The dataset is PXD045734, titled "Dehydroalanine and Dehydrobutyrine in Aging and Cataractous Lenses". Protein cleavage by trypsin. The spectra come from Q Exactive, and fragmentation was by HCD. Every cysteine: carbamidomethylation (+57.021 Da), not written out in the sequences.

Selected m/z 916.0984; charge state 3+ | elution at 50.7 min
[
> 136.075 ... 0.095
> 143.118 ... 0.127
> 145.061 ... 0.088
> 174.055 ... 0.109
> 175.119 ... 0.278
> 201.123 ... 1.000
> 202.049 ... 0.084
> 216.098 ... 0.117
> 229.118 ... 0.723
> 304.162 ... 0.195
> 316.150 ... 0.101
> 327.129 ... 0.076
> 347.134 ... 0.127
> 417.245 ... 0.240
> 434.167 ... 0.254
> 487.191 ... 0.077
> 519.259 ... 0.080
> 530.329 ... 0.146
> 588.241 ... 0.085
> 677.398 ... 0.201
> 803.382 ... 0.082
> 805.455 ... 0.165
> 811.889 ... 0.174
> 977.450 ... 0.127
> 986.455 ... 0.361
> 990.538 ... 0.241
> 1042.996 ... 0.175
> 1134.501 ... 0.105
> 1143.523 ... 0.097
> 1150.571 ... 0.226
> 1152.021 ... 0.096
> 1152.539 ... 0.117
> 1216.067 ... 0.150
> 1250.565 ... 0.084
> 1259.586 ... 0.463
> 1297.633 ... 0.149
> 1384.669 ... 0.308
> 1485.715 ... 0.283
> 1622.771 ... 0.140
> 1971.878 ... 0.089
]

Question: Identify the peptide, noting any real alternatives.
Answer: VESGAW(diox)IGYEHTSFCGQQFILER, fairly high, 90%

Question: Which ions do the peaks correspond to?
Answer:
175.119	y1 +R
304.162	y2 +E
417.245	y3 +L
530.329	y4 +I
677.398	y5 +F
805.455	y6 +Q
990.538	y8 +GQ
1150.571	y9 +C
1297.633	y10 +F
1384.669	y11 +S
1485.715	y12 +T
1622.771	y13 +H
811.889	y13++
986.455	y16++ +GYE
1042.996	y17++ +I
1152.021	y18++ +W(diox)
1216.067	y20++ +GA
1259.586	y21++ +S
229.118	b2 +VE
316.150	b3 +S
803.382	y13-NH3++
1143.523	y18-NH3++
1250.565	y21-H2O++
201.123	a2
145.061	internal SG
216.098	internal SGA
347.134	internal GAW(diox)
434.167	internal SGAW(diox)
487.191	internal GYEH
136.075	imm. Y